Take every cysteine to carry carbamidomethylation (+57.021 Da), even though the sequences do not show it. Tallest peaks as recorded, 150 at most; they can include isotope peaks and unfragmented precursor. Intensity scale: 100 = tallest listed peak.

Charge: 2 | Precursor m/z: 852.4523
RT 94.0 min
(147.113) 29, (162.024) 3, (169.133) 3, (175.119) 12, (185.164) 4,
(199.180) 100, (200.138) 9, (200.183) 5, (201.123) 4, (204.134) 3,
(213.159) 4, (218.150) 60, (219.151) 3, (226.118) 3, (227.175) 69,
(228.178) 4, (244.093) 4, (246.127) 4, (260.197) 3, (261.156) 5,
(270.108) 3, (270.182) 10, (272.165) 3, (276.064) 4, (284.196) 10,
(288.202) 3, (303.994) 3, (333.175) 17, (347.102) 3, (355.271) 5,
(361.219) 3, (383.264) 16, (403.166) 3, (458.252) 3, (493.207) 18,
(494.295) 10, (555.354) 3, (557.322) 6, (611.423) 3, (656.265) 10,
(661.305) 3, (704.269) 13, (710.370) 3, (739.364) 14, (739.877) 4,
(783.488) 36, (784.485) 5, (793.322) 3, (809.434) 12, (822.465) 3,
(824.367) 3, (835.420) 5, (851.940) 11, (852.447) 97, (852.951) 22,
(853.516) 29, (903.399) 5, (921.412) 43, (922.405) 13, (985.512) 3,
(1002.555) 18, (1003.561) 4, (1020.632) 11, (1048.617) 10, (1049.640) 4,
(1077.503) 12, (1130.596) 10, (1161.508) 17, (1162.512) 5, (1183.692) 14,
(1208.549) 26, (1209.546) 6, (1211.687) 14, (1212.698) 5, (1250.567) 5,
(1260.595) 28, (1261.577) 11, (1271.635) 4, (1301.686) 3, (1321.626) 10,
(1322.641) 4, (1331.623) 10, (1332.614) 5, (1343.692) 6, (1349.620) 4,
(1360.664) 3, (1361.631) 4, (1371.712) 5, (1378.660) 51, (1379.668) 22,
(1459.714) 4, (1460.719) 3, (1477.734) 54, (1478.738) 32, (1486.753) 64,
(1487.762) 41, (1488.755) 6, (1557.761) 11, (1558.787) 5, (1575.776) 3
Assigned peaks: y1 (147.113), IV-28 internal (185.164), a2 (199.180), y2-18 (200.138), a2 isotope (200.183), y2-17 (201.123), IV internal (213.159), y2 (218.150), y2 isotope (219.151), b2 (227.175), b2 isotope (228.178), IVG internal (270.182), CD internal (276.064), y3 (333.175), CDA internal (347.102), a4 (355.271), b4 (383.264), GLMR internal (458.252), y4 (493.207), y5 (656.265), PPAYCD internal (704.269), y13(2+) (739.364), b7 (783.488), b7 isotope (784.485), y7 (824.367), parent(2+) (852.447), parent(2+) isotope (852.951), y8-18 (903.399), y8 (921.412), a10 (1020.632), b10 (1048.617), y9 (1077.503), a11 (1183.692), y10 (1208.549), y10 isotope (1209.546), b11 (1211.687), b11 isotope (1212.698), y11 (1321.626), y11 isotope (1322.641), y12-18 (1360.664), y12-17 (1361.631), b12 (1371.712), y12 (1378.660), y12 isotope (1379.668), y13-18 (1459.714), y13-18 isotope (1460.719), y13 (1477.734), y13 isotope (1478.738), b13 (1486.753), b13 isotope (1487.762), b13 2nd isotope (1488.755), b14 (1557.761)
Sequences that fit:
1) LIVGLMRPPAYCDAK [very strong, 99%]
Molecular formula: C76H126N20O20S2 | Calculated mass: 1702.8899 Da | Error: +0.1 ppm | Intensity explained: 76% | Cleavages seen: 12 of 14 | Neutral mass: 1702.890 Da

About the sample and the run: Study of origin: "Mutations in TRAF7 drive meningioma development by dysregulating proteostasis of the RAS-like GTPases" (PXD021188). The sample comes from Homo sapiens. The study asks how loss of the E3 ubiquitin ligase TRAF7, mutated in meningioma, rewires the proteome of primary meningeal cells. These shotgun proteome runs likely compare TRAF7 knockdown (shTRAF7) with GFP control knockdown (shGFP), in triplicate. Tryptic digests of meningeal cells; about 3 µg peptides on an Ultimate 3000 RSLCnano with in-house C18 column and 140 min gradient, coupled to a Q Exactive HF; data-dependent top-16 acquisition, positive mode, HCD. Proteins were digested with trypsin. Mass spectrometer used: Q Exactive HF.